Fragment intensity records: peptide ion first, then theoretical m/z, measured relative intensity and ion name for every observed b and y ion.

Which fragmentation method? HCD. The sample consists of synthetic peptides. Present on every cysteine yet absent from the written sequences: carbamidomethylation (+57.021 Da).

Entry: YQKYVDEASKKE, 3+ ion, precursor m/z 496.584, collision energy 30
148.060=19.7% = y1
246.145=4.9% = y4(2+)
276.155=29.5% = y2
281.663=18.0% = y5(2+)
292.129=47.5% = b2
346.185=14.8% = y6(2+)
399.195=8.2% = b6(2+)
403.698=14.8% = y7(2+)
404.250=9.8% = y3
420.224=8.2% = b3
453.232=8.2% = y8(2+)
463.716=6.6% = b7(2+)
491.282=36.1% = y4
534.764=22.9% = y9(2+)
562.320=37.7% = y5
583.287=19.7% = b4
598.812=100.0% = y10(2+)
662.841=22.9% = y11(2+)
670.846=4.9% = b11(2+)
682.356=8.2% = b5
691.362=22.9% = y6
797.383=11.5% = b6
806.389=29.5% = y7
905.457=13.1% = y8
926.425=4.9% = b7
1068.521=14.8% = y9

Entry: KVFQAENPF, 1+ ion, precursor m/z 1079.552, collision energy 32
228.171=5.0% = b2
263.139=49.0% = y2
375.239=7.0% = b3
377.182=9.0% = y3
503.298=10.0% = b4
574.335=29.0% = b5
577.262=5.0% = y5
703.377=88.0% = b6
705.320=4.0% = y6
817.420=100.0% = b7
852.389=5.0% = y7
914.473=10.0% = b8

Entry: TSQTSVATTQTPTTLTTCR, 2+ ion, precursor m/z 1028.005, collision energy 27
175.119=4.0% = y1
317.146=11.0% = b3
335.150=6.0% = y2
418.193=12.0% = b4
436.197=11.0% = y3
505.225=4.0% = b5
537.245=20.0% = y4
604.294=9.0% = b6
650.329=10.0% = y5
675.331=9.0% = b7
751.377=7.0% = y6
776.378=5.0% = b8
852.424=2.0% = y7
877.426=2.0% = b9
949.477=89.0% = y8
1005.485=4.0% = b10
1050.525=52.0% = y9
1106.532=8.0% = b11
1178.583=44.0% = y10
1279.631=50.0% = y11
1380.679=72.0% = y12
1451.716=100.0% = y13
1550.784=21.0% = y14
1637.816=15.0% = y15
1738.864=6.0% = y16